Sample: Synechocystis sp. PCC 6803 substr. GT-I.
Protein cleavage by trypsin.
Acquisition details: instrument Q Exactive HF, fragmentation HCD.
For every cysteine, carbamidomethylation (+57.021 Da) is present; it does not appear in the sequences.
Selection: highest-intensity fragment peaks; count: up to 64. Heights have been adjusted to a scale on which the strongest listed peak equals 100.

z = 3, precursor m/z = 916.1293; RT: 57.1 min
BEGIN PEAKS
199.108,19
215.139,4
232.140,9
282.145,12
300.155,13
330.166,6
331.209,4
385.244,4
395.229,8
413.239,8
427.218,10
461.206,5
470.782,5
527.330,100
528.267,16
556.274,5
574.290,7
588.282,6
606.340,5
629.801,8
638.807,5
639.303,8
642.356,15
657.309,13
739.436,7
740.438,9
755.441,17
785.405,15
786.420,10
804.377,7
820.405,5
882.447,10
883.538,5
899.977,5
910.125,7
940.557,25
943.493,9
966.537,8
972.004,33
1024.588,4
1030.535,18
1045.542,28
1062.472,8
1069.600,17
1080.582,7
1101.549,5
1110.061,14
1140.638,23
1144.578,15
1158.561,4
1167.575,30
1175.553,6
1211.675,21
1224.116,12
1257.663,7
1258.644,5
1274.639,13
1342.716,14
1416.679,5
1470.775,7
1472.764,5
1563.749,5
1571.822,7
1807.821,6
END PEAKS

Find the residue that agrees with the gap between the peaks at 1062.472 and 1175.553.
It works out to 113.081, which fits leucine or isoleucine (L/I) (residue mass 113.084).

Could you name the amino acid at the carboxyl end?
That is arginine (R).

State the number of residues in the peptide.
Residues: 26.

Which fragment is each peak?
m/z 232.140: y2
m/z 331.209: y3
m/z 527.330: y5
m/z 642.356: y6
m/z 755.441: y7
m/z 883.538: y8
m/z 940.557: y9
m/z 470.782: y9++
m/z 1069.600: y10
m/z 1140.638: y11
m/z 1211.675: y12
m/z 606.340: y12++
m/z 1342.716: y13
m/z 1470.775: y14
m/z 1571.822: y15
m/z 786.420: y15++
m/z 899.977: y17++
m/z 943.493: y18++
m/z 972.004: y19++
m/z 1045.542: y20++
m/z 1110.061: y21++
m/z 1167.575: y22++
m/z 1224.116: y23++
m/z 1274.639: y24++
m/z 882.447: y25+++
m/z 199.108: b2
m/z 300.155: b3
m/z 413.239: b4
m/z 528.267: b5
m/z 657.309: b6
m/z 804.377: b7
m/z 1062.472: b10
m/z 1175.553: b11
m/z 1101.549: y21-NH3++
m/z 1158.561: y22-H2O++
m/z 282.145: b3-H2O
m/z 395.229: b4-H2O
m/z 639.303: b6-H2O
m/z 385.244: a4
m/z 910.125: precursor-H2O+++
m/z 215.139: internal-TL
m/z 330.166: internal-TLD
m/z 427.218: internal-PTLD

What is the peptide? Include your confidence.
1. TPTLDEFGSNLTQMAAEGKLDPVVGR 99%
Probably co-isolated: MTVELINPIAIEQGM(+15.99)R, charge 2, m/z 915.98; its peaks: b4 461.206, b5 574.290, y9 1030.535, y10 1144.578, y11 1257.663